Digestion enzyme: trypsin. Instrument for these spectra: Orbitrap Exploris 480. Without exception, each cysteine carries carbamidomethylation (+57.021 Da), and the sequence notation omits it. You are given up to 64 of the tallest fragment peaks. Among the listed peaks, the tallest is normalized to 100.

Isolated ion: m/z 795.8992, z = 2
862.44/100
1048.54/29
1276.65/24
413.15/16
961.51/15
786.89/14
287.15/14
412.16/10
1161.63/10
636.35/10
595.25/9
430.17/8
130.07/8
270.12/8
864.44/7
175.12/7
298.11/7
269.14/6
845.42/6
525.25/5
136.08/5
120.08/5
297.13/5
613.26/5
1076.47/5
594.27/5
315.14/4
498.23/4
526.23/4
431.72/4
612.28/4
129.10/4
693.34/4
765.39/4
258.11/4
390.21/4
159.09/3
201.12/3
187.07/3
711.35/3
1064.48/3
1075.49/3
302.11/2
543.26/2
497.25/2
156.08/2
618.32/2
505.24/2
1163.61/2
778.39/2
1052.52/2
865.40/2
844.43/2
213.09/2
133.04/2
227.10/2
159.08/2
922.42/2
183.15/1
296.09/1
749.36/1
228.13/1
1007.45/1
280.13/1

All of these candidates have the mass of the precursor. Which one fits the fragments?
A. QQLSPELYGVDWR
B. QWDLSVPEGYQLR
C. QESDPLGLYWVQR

B, namely QWDLSVPEGYQLR.

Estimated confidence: very strong, 99%
Peak identities: immonium Y 136.08, int. EG-28 159.08, immonium W 159.09, y1 175.12, int. EG 187.07, int. LS 201.12, int. PE 227.10, a2 287.15, int. WD 302.11, b2 315.14, b3-18 412.16, b3-17 413.15, b3 430.17, y7^2 431.72, b4-18 525.25, b4-17 526.23, b4 543.26, b5-18 612.28, b5-17 613.26, y5 636.35, b6-18 711.35, y6 765.39, parent-18^2 786.89, y7-18 844.43, y7-17 845.42, y7 862.44, y8 961.51, y9 1048.54, y10 1161.63, y11 1276.65